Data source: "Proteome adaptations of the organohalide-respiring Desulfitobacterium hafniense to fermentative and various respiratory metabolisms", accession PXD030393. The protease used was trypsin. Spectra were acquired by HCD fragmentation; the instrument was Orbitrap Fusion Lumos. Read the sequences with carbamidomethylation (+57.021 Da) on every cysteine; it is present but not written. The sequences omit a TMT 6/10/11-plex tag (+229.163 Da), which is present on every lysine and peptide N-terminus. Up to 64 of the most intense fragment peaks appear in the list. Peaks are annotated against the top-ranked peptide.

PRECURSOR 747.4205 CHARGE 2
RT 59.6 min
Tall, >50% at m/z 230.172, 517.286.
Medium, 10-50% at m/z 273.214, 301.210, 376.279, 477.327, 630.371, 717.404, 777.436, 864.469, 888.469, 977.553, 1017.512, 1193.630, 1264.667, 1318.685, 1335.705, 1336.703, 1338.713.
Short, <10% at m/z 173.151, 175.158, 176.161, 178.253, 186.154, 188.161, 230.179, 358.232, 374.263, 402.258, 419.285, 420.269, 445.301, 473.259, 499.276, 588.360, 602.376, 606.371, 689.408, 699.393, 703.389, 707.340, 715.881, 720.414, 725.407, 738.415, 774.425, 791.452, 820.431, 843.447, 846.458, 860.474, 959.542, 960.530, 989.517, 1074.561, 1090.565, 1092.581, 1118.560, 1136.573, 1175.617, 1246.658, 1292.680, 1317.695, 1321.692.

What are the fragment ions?
y1 at 376.279, y2 at 477.327, y3 at 606.371, y4 at 720.414, y5 at 777.436, y6 at 864.469, y7 at 977.553, y8 at 1092.581, y9 at 1193.630, b1 at 301.210, b2 at 402.258, b3 at 517.286, b4 at 630.371, b5 at 717.404, b6 at 774.425, b7 at 888.469, b8 at 1017.512, b9 at 1118.560, y3-H2O at 588.360, y4-NH3 at 703.389, y6-H2O at 846.458, y7-H2O at 959.542, y7-NH3 at 960.530, y9-H2O at 1175.617, b3-H2O at 499.276, b5-H2O at 699.393, a1 at 273.214, a2 at 374.263, a4 at 602.376, a5 at 689.408, a7 at 860.474, a8 at 989.517, a9 at 1090.565, parent-H2O++ at 738.415, tag ion at 230.172

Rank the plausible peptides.
ATDISGNETK
Confidence: 99%
Alternatives: none close

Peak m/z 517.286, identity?
The m/z 517.286 peak is b3, meaning the first 3 residues (ATD), charge 1+.

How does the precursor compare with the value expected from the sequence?
With a calculated m/z of 747.4142, the error comes to +8.4 ppm.